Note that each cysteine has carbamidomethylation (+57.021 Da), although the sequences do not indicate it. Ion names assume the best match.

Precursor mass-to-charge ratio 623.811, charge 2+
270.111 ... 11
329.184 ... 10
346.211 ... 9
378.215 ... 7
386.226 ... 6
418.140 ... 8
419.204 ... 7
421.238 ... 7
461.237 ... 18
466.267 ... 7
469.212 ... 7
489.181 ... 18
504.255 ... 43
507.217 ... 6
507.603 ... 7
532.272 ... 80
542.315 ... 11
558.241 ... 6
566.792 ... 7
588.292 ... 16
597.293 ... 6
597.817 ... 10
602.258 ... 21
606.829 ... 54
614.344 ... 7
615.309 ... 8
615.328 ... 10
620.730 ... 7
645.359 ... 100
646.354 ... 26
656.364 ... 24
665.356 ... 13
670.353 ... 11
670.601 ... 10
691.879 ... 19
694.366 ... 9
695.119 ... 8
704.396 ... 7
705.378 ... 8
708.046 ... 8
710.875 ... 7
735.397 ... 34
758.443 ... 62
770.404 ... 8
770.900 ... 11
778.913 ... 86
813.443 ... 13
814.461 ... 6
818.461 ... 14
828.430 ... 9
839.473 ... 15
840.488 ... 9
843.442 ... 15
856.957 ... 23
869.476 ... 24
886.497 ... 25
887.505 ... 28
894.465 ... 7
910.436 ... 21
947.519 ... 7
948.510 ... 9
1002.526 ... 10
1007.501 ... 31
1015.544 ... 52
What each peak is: 329.184: y3-NH3+ | 346.211: y3+ | 418.140: int(CEQ) | 461.237: y4+ | 489.181: b4+ | 532.272: y5+ | 588.292: y10++ | 602.258: b5+ | 645.359: y6+ | 758.443: y7+ | 869.476: y8-NH3+ | 886.497: y8+ | 887.505: y8+ 13C | 1015.544: y9+
Plausible peptides:
1. ACEQLLADQAK (confidence 0.99)
PTMs: only the fixed ones | Monoisotopic mass: 1245.6023 Da | Share of listed intensity explained: 40% | Backbone bonds with an ion: 8 of 10 | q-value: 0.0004 | Residues whose order the peaks leave open: Q9-K11

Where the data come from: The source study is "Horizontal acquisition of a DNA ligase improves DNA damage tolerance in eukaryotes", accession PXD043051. The biological source of the sample is Adineta vaga. Sample details: material: whole animal soluble protein extract. Proteins were proteolysed with trypsin. Note that the instrument was timsTOF Pro.